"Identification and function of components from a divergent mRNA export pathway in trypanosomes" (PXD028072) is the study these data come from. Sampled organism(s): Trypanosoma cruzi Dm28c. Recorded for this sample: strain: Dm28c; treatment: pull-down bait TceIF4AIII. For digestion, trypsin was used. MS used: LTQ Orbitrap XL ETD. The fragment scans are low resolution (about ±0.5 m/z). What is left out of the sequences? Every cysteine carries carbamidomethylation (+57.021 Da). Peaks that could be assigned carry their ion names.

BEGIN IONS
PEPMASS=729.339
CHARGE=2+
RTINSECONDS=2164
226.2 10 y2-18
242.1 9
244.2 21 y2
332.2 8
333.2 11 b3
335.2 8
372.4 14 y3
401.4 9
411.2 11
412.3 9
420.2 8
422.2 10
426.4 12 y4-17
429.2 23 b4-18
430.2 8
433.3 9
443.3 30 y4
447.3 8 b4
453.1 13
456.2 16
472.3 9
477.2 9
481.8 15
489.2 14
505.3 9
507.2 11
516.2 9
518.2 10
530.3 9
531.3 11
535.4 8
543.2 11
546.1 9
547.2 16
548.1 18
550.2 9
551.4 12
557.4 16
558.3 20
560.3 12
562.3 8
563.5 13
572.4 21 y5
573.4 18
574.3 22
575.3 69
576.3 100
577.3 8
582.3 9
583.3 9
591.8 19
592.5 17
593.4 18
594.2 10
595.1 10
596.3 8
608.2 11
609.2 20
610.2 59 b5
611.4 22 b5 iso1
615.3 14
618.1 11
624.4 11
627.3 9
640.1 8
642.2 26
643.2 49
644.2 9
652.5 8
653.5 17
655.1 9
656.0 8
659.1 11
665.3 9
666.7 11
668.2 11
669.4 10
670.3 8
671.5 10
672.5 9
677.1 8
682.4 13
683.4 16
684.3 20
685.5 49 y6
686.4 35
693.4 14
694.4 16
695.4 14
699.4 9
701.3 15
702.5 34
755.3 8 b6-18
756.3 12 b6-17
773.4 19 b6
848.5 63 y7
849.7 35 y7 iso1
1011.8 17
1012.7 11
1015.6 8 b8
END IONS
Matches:
1. (+27.99)-SCGNYYLEAKPK	tentative, 60%
2. S(+27.99)CGNYYLEAKPK	speculative, 25%
Too few site-determining ions to place the modification firmly.
Protein's organism: Trypanosoma cruzi